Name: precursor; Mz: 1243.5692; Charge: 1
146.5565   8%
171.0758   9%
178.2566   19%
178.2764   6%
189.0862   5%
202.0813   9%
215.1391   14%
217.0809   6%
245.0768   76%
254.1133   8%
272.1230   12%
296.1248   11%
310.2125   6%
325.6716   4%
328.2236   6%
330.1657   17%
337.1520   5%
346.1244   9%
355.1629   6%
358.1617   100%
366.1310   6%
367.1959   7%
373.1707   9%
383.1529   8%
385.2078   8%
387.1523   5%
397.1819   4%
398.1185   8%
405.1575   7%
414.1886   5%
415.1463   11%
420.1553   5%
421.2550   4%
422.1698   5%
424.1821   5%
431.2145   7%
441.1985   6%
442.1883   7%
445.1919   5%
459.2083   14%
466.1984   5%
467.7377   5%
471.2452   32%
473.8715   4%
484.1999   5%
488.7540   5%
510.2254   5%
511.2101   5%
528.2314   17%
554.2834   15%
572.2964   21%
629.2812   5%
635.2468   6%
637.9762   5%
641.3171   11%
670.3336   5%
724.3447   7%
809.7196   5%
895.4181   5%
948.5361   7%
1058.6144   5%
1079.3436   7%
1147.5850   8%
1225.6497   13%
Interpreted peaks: 171.0758 is int. TS-H2O, 189.0862 is int. TS, 202.0813 is int. SN, 215.1391 is int. IT, 217.0809 is a2, 245.0768 is b2, 296.1248 is y2, 310.2125 is int. IIT-H2O, 328.2236 is int. IIT, 330.1657 is a3, 358.1617 is b3, 383.1529 is y3, 471.2452 is b4, 484.1999 is y4, 554.2834 is b5-H2O, 572.2964 is b5, 641.3171 is b6-H2O
Proposed sequence: DEIITSTTSNY
Estimated probability: 0.99
Modified residues: none
Formula: C52H82N12O23
Precursor mass error: +0.3 ppm
Backbone bonds with an ion: 7 of 10
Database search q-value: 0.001
Protein match: Pre-mRNA-processing-splicing factor 8 (PRPF8, Q6P2Q9)
Organism: Homo sapiens
Neutral mass: 1242.562 Da

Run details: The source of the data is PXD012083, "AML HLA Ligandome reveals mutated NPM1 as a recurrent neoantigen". Sample source (organism): Homo sapiens. Experimental condition: clinical group: acute myeloid leukemia; extract: HLA-bound peptides (immunoprecipitation). Prep note: protease digestion skipped. Tandem mass spectra were obtained by HCD.